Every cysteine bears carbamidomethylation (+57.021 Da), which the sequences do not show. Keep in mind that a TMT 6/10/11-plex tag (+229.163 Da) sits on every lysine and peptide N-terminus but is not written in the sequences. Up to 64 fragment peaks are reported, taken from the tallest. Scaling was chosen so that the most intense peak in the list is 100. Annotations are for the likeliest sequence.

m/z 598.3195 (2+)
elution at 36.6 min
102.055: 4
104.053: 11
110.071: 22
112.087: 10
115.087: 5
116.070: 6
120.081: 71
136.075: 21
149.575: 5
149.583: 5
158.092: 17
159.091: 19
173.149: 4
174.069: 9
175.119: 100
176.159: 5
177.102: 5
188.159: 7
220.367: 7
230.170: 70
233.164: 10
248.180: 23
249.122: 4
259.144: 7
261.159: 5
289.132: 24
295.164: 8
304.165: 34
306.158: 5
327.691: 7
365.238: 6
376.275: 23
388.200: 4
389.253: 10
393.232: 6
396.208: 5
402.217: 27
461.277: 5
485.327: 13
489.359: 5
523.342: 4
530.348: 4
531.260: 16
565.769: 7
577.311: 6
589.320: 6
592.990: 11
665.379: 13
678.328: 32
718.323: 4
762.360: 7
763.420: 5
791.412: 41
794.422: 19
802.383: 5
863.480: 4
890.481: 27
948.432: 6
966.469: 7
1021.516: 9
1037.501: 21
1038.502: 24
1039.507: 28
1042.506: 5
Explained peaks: y1 at 175.119, y2 at 306.158, y5 at 665.379, y6 at 794.422, b2 at 402.217, b3 at 531.260, b4 at 678.328, b5 at 791.412, b6 at 890.481, b7 at 1021.516, y1-17 at 158.092, y2-17 at 289.132, y3-17 at 388.200, a5 at 763.420, parent-18^2+ at 589.320, internal FL-28 at 233.164, internal FL at 261.159, imm(E) at 102.055, imm(M) at 104.053, imm(R-17) at 112.087, imm(F) at 120.081, tag ion at 230.170
Interpretation: GDEFLVMR
Match confidence: high
Could also be: none close
Modifications: only the fixed ones | Chemical formula: C50[13C]4H87N12[15N]O15S | Precursor mass error: -2.1 ppm | Matched intensity: 56% | Bonds covered: 6 of 7 | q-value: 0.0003 | Protein: Co-chaperonin GroES (groES, A0A6P1ZKX3) | Position in protein: 79-86 | Measured neutral mass: 1194.624 Da | Cleavage: one end was not made by the enzyme | Order not fixed by the main ion series: G1-D2

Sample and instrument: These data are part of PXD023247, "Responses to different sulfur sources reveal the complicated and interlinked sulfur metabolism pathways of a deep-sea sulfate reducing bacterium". Sample source (organism): Oceanidesulfovibrio marinus. Sample conditions: run type: fraction series; strain: CS1; material: cells. The sample was digested using trypsin. Instrument: Q Exactive Plus (fragmentation by HCD).